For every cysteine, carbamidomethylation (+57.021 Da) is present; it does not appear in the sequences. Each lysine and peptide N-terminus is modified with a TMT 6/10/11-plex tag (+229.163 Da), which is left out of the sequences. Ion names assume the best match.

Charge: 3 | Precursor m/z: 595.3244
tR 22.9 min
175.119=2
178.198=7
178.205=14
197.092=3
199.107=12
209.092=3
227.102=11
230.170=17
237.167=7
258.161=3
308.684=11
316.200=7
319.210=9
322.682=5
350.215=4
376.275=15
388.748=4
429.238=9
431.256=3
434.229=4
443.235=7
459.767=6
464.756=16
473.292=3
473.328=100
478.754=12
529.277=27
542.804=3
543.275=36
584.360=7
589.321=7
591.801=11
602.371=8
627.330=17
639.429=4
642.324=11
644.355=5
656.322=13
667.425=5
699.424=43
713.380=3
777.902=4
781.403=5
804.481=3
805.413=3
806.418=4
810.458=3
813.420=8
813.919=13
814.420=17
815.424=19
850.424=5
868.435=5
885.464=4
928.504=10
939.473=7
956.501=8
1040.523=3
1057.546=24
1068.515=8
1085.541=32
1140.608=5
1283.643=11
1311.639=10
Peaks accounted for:
376.275 → y1
473.328 → y2
237.167 → y2^2+
602.371 → y3
699.424 → y4
350.215 → y4^2+
1140.608 → y9
713.380 → y11^2+
258.161 → b2^2+
644.355 → b3
322.682 → b3^2+
885.464 → b6
443.235 → b6^2+
956.501 → b7
478.754 → b7^2+
1085.541 → b8
543.275 → b8^2+
591.801 → b9^2+
1311.639 → b10
656.322 → b10^2+
584.360 → y3-H2O
810.458 → y5-H2O
627.330 → b3-NH3
781.403 → b5-NH3
868.435 → b6-NH3
434.229 → b6-H2O^2+
939.473 → b7-NH3
1068.515 → b8-NH3
928.504 → a7
1057.546 → a8
1283.643 → a10
589.321 → p-H2O^3+
199.107 → int(EP-CO)
209.092 → int(EP-H2O)
227.102 → int(EP)
230.170 → tag ion
Potential peptides: {"EREPGSAEPEPK": "confident, 99%"}
Precursor mass error: -0.2 ppm
Explained intensity: 69%
Bonds covered: 9 of 11
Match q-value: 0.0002
From protein: OTU domain-containing protein 4 (Otud4, B2RRE7)
Measured neutral mass: 1782.951 Da

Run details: Species: Mus musculus. Conditions of this sample: run type: fraction series; material: liver; genotype: Hlcs floxed; time: 24 h fasted; tmt mix: eGFP-injected control and iCre-injected Hlcs liver knockout; fraction: 4. Protease for the digest: trypsin. Fragmentation: HCD; instrument: Orbitrap Fusion Lumos.